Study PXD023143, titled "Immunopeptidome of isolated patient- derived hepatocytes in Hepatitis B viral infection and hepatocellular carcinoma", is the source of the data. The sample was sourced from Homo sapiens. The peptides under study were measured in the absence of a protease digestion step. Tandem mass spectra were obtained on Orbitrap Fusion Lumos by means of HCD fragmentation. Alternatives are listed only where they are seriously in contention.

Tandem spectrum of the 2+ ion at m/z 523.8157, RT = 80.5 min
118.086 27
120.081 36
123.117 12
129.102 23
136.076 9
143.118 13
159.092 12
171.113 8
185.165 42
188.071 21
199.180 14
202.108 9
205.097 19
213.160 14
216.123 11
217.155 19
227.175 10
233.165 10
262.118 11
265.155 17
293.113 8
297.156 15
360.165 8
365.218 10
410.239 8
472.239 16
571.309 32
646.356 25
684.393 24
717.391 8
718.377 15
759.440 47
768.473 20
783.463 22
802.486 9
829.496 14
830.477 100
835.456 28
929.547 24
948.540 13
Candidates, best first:
1. KALEGFIAVV (0.90)
Precursor error: -0.3 ppm | Bond coverage: 4 of 9 | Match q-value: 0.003 | Stretches of unproven order: K1-F6
Matched peaks: y1 = 118.086, y2 = 217.155, b6 = 646.356, b7 = 759.440, b8 = 830.477, b9 = 929.547, a8 = 802.486, immonium F = 120.081
Another precursor seems to contribute: VLDDKLVFV (2+), giving b2 = 213.160, y2 = 265.155, b5 = 571.309, b6 = 684.393, b7 = 783.463, y7 = 835.456, y8 = 948.540